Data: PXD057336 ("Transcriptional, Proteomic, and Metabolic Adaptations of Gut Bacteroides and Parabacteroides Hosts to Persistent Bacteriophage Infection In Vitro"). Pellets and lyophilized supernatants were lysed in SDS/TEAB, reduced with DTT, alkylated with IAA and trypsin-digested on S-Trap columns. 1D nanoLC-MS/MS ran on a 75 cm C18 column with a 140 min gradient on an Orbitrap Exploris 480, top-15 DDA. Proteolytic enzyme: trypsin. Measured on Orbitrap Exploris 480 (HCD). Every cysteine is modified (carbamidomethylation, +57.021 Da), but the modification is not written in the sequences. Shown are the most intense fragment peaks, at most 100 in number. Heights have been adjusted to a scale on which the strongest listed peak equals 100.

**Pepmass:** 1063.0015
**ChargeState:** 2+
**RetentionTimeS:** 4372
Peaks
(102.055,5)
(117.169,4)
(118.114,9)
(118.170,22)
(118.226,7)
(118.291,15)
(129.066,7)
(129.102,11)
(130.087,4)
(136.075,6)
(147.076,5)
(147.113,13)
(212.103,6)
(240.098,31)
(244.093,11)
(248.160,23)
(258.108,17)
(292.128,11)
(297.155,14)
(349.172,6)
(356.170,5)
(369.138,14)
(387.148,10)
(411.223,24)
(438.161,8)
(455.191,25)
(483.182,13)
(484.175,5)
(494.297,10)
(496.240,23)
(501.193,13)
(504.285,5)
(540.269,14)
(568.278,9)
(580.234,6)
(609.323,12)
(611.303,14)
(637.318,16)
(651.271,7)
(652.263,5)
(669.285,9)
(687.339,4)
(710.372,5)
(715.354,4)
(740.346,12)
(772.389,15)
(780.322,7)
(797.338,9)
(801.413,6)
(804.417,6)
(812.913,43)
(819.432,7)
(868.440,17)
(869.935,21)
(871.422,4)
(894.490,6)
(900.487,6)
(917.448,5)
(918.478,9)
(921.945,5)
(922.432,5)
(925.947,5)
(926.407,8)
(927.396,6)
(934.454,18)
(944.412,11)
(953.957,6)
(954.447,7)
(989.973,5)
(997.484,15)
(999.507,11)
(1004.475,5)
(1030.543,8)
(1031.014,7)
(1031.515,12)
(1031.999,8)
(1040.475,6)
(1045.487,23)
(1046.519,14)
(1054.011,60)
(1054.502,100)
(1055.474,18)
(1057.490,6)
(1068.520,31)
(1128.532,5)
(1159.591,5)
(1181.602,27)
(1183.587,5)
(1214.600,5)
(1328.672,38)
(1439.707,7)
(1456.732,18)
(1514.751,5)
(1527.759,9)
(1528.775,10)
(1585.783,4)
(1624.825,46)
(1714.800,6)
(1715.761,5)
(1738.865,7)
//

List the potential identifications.
EQENPAQFLAEKEAEYTK
Chance of being right: 0.99
Runners-up: n/a

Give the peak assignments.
[(1054.502, "prec-NH3^2"), (1054.011, "prec-H2O^2"), (1624.825, "y14"), (812.913, "y14^2"), (1328.672, "y11"), (240.098, "b2-H2O"), (1068.520, "y9"), (1181.602, "y10"), (411.223, "y3"), (248.160, "y2"), (869.935, "y15^2"), (1456.732, "y12"), (934.454, "y16^2"), (258.108, "b2"), (868.440, "y7"), (997.484, "y8"), (369.138, "b3-H2O"), (611.303, "y5"), (540.269, "y4"), (297.155, "internal PAQ"), (501.193, "b4"), (483.182, "b4-H2O"), (147.113, "y1"), (740.346, "y6"), (129.102, "y1-H2O"), (244.093, "internal EN"), (944.412, "b8"), (387.148, "b3"), (1528.775, "y13 13C"), (1527.759, "y13"), (669.285, "b6"), (797.338, "b7"), (926.407, "b8-H2O"), (1439.707, "y12-NH3"), (651.271, "b6-H2O"), (780.322, "b7-NH3"), (1738.865, "y15"), (1057.490, "b9"), (212.103, "internal NP"), (580.234, "b5-H2O"), (1040.475, "b9-NH3"), (136.075, "immonium Y"), (1714.800, "b15"), (925.947, "y16-NH3^2"), (102.055, "a1"), (1128.532, "b10"), (130.087, "y1-NH3")]

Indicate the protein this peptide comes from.
Propionyl-CoA carboxylase beta chain (DW712_15605, A0A139KY64, Bacteroides intestinalis), residues 449 to 466 (shared; other genes: 1).